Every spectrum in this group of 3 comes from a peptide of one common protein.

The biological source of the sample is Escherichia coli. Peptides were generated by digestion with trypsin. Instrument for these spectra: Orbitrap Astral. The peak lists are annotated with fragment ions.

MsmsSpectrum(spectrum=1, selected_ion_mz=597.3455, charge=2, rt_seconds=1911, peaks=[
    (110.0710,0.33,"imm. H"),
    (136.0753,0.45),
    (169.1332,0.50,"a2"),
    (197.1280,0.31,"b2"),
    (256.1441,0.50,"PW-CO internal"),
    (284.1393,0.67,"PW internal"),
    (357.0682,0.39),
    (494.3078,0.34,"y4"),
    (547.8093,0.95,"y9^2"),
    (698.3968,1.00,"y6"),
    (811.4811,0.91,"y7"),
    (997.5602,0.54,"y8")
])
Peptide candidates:
1. VPWIGFPLHK, confident, 99%

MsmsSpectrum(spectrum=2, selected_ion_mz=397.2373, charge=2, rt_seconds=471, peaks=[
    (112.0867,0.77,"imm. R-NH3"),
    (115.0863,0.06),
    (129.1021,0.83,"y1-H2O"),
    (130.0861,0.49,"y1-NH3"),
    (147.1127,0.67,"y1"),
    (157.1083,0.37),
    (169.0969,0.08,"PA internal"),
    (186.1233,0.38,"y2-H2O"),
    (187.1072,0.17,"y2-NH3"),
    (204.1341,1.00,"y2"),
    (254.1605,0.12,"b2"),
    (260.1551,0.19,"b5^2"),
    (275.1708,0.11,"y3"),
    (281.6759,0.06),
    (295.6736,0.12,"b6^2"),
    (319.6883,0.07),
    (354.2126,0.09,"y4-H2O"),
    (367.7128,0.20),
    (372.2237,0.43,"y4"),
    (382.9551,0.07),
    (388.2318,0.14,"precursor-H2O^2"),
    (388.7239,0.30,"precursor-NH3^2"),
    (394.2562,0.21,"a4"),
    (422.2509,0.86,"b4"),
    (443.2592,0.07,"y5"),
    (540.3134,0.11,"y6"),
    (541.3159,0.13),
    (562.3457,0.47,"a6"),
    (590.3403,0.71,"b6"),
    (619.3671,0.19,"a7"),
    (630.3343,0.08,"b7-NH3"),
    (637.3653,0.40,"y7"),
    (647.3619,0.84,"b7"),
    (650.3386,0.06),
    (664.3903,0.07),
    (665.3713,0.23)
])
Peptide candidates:
1. RPPAPAGK, confident, 99%

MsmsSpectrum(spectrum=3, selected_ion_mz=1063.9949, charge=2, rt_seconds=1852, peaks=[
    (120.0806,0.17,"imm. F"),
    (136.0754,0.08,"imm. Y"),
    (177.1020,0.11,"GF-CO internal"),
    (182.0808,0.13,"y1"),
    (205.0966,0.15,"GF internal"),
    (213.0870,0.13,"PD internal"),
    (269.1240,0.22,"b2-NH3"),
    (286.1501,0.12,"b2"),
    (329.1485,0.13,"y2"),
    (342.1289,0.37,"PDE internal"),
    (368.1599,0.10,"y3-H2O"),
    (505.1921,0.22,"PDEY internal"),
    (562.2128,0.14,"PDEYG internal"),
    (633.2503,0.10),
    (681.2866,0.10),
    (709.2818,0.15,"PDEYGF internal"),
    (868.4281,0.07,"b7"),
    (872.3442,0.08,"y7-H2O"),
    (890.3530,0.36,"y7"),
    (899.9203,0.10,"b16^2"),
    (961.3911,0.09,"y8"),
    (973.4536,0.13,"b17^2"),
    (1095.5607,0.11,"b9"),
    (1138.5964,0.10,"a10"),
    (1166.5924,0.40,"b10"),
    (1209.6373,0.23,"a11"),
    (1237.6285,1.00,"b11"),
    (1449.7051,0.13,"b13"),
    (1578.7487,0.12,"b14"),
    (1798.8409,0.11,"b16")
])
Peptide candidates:
1. ERPPTTWNLAAPDEYGFY, confident, 99%

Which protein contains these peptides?
Protein-methionine-sulfoxide reductase catalytic subunit MsrP (msrP, Q8XB74).

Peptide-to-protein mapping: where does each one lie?
RPPAPAGK (55-62), VPWIGFPLHK (154-163), ERPPTTWNLAAPDEYGFY (261-278).

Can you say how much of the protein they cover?
They account for 36 of the protein's 334 residues (11%).